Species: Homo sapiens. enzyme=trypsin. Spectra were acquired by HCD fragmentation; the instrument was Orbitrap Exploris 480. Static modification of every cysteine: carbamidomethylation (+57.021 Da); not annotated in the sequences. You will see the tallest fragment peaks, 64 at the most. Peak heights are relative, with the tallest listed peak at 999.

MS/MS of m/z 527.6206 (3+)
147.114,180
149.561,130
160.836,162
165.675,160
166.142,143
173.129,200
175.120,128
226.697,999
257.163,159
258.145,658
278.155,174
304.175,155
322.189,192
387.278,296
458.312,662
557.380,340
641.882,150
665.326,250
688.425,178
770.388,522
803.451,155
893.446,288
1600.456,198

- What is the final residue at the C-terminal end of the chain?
  That is arginine (R).

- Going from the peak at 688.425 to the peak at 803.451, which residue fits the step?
  Observed difference: 115.026. Matching residue: aspartate (D). Residue mass: 115.027.

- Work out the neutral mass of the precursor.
  1579.840 Da = 3 × (m/z − 1.00728).

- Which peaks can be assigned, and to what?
  175.120: y1 +R
387.278: y3 +IV
458.312: y4 +A
557.380: y5 +V
688.425: y6 +M
803.451: y7 +D
322.189: b3 +IHA
665.326: b6 +LDD
893.446: b8 +LD
257.163: y2-NH3
304.175: b3-H2O

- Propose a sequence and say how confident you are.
  1) IHALDDLDMVAIVR 0.99

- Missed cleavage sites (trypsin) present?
  No, none.

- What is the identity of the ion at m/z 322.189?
  The m/z 322.189 peak is b3, meaning the first 3 residues (IHA), charge 1+.